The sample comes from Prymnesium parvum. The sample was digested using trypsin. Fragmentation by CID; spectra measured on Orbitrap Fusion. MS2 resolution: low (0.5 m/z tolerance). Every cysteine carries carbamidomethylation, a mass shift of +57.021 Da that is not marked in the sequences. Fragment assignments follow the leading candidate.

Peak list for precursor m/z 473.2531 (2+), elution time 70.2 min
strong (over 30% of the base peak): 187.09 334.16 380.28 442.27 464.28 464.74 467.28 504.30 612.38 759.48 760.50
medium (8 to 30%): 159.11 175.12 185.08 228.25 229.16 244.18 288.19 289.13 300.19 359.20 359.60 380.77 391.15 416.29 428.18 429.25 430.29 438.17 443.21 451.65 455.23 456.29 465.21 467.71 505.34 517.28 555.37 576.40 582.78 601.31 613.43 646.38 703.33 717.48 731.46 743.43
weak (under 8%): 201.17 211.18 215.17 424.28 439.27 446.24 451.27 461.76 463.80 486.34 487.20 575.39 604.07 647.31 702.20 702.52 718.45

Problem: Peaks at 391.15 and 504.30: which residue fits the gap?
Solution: Peak-to-peak difference 113.15; matches leucine or isoleucine (L/I), residue mass 113.08.

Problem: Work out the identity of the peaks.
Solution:
m/z 159.11: a2+
m/z 187.09: b2+
m/z 244.18: y2+
m/z 334.16: b3+
m/z 380.28: y7++
m/z 391.15: b4+
m/z 424.28: y4-H2O+
m/z 442.27: y4+
m/z 443.21: y4+ M+1
m/z 464.28: precursor-H2O++
m/z 486.34: b5-H2O+
m/z 487.20: b5-NH3+
m/z 504.30: b5+
m/z 505.34: b5+ M+1
m/z 555.37: y5+
m/z 601.31: b6+
m/z 612.38: y6+
m/z 613.43: y6+ M+1
m/z 759.48: y7+
m/z 760.50: y7+ M+1

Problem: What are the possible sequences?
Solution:
- GEFGLPTPK (confidence 0.99)

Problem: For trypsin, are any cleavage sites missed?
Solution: No site was missed.

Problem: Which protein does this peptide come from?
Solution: Triosephosphate isomerase (AB1Y20_020169, A0AB34JWJ5), residues 101 to 109.